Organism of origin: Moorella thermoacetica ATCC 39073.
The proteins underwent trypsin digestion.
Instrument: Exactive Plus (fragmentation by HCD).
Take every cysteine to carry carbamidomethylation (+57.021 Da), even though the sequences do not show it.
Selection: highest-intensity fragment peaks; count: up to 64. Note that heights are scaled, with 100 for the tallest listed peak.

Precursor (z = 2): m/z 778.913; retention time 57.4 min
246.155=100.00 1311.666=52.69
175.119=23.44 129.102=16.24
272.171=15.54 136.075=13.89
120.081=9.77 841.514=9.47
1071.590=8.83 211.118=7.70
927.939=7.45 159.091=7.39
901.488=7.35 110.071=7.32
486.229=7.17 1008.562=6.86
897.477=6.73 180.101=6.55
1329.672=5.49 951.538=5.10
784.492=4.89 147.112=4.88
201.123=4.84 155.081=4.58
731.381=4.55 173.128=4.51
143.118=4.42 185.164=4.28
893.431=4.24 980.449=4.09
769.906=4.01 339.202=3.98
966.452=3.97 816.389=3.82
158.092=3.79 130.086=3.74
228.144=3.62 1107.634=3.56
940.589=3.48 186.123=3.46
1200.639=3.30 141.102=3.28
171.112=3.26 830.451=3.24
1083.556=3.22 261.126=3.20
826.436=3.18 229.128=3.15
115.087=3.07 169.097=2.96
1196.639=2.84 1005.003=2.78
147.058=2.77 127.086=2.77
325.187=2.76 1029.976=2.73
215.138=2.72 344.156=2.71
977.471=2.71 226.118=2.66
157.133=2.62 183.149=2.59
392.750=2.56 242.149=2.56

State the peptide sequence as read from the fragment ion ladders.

Precursor (2+) at m/z 778.913: neutral mass 1555.811 Da.

From the C-terminus, the y series, with water plus one proton (19.018) as its origin:
y1 175.119: +156.101 = R
y2 246.155: +71.036 = A
y? 731.381: +485.226 = unidentified residues
y? 830.451: +99.070 = V
y? 901.488: +71.037 = A
y? 1071.590: +170.102 = possibly A + V, or G + L/I
y? 1200.639: +129.049 = E
y? 1329.672: +129.033 = E
The last y ion falls 227.15 short of MH+, which corresponds to possibly A + R, or K + V, or L/I + N, or Q + V

b ladder, read from the N-terminal end, beginning with a proton (1.007):
b2 228.144: +227.137 = possibly A + R, or L/I + N, or Q + V
b4 486.229: +258.085 = maybe E + E
b? 826.436: +340.207 = unidentified residues
b? 897.477: +71.041 = A
b? 1083.556: +186.079 = W
b? 1196.639: +113.083 = L/I
b? 1311.666: +115.027 = D
Subtract the last b ion from the whole peptide (MH+, less water): 227.14 = possibly A + R, or L/I + N, or Q + V

Result: (227.137 Da)EE(170.102 Da)AVAWLDAR, incomplete where a mass is shown. Leu and Ile weigh the same, so both are written L.

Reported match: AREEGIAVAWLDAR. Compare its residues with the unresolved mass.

227.137 = AR (calculated 227.138)
170.102 = GI (calculated 170.106)
The peptide's calculated mass is 1555.811 Da.

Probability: 99%
Identified fragments: 143.118: int GI-CO, 158.092: y1-NH3, 159.091: Imm-W, 171.112: int GI, 175.119: y1, 211.118: b2-NH3, 228.144: b2, 229.128: y2-NH3, 242.149: int GIA, 246.155: y2, 344.156: y3-NH3, 486.229: b4, 731.381: y6, 769.906: prec-H2O 2+, 826.436: b8, 830.451: y7, 897.477: b9, 901.488: y8, 1071.590: y10, 1083.556: b10, 1196.639: b11, 1200.639: y11, 1311.666: b12, 1329.672: y12